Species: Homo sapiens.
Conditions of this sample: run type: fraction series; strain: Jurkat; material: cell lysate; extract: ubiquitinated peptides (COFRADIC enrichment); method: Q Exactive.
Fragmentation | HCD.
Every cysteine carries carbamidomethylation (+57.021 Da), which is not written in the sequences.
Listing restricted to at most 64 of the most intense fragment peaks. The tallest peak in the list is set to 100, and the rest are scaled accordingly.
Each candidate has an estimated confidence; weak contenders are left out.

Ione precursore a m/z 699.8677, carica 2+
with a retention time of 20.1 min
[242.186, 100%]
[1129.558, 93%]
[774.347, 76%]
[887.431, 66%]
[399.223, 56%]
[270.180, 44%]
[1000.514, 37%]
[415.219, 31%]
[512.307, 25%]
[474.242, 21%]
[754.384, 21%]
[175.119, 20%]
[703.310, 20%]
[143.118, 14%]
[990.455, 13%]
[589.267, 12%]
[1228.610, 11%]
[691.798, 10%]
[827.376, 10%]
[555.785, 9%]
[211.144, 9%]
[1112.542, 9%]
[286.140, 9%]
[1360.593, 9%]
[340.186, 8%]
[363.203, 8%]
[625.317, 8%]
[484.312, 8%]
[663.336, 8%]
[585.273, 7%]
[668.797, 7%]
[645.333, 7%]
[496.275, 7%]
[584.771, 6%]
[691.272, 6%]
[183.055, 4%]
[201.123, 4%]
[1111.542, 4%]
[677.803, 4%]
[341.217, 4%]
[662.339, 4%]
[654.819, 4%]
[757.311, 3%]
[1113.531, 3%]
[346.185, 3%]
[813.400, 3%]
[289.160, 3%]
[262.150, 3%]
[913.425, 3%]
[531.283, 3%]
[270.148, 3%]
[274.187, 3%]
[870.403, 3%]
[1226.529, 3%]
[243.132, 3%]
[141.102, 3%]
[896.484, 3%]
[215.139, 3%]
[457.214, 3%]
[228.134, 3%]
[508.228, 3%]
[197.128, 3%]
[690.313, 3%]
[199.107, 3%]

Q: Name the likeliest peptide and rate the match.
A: [+42.0106]-KVEIIANDQGNR (fairly confident, 90%); else K[+42.0106]VEIIANDQGNR (doubtful, 10%)

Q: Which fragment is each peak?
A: a1 143.118; y1 175.119; int EI-CO 215.139; a2 242.186; int EI 243.132; b2 270.180; y2 289.160; y3 346.185; b3 399.223; y4-NH3 457.214; y4 474.242; a4 484.312; b4 512.307; y5 589.267; y6 703.310; y7 774.347; y8-NH3 870.403; y8 887.431; y9 1000.514; y10-H2O 1111.542; y10 1129.558

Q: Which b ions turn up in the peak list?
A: b2, b3 and b4.

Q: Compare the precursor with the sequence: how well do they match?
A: The error is -3.9 ppm relative to the theoretical m/z of 699.8704.